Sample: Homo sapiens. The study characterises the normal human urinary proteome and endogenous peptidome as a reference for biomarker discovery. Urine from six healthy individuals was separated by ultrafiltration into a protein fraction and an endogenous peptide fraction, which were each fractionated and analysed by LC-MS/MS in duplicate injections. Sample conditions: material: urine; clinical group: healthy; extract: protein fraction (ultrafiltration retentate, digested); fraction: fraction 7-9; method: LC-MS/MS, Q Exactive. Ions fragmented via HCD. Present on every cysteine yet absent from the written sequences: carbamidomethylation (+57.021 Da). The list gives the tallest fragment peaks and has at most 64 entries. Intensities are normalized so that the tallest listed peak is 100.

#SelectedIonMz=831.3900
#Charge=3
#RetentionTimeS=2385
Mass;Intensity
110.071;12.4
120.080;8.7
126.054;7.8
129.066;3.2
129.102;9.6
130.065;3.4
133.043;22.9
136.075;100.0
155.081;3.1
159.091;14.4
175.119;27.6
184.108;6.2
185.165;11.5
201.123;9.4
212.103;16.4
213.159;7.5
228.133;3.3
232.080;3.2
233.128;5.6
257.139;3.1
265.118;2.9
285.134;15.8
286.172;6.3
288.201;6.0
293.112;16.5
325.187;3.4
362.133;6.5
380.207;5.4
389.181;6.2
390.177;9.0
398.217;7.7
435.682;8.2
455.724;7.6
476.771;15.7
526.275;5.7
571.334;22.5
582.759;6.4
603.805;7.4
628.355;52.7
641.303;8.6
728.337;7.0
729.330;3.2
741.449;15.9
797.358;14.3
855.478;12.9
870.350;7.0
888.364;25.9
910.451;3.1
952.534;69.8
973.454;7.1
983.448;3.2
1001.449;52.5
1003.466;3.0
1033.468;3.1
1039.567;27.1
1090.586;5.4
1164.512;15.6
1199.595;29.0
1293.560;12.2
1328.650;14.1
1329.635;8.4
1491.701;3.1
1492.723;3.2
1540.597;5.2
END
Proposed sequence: HFIQDSCLYECSPNLGPWIR
Match probability: 0.99
Mods: only the fixed ones; Theoretical neutral mass: 2491.1413 Da; Intensity explained: 81%; Source protein: Folate receptor gamma (FOLR3, P41439); Location: 99-118; Taxon: Homo sapiens; Precursor neutral mass: 2491.148 Da
Fragment annotation: H immonium (110.071), F immonium (120.080), C(cam) immonium (133.043), Y immonium (136.075), internal GP (155.081), W immonium (159.091), y1 (175.119), internal PN-CO (184.108), internal PN (212.103), internal NL (228.133), a2 (257.139), internal YE-CO (265.118), b2 (285.134), y4^2 (286.172), y2 (288.201), internal YE (293.112), internal PNL (325.187), b3-H2O (380.207), b3 (398.217), b7-H2O^2 (435.682), y8^2 (476.771), b4 (526.275), y4 (571.334), b9^2 (582.759), y5 (628.355), b5 (641.303), b6 (728.337), y7 (855.478), b7-H2O (870.350), b7 (888.364), y8 (952.534), a8 (973.454), b8 (1001.449), y9 (1039.567), b9 (1164.512), y10 (1199.595), b10 (1293.560), y11 (1328.650), y12 (1491.701)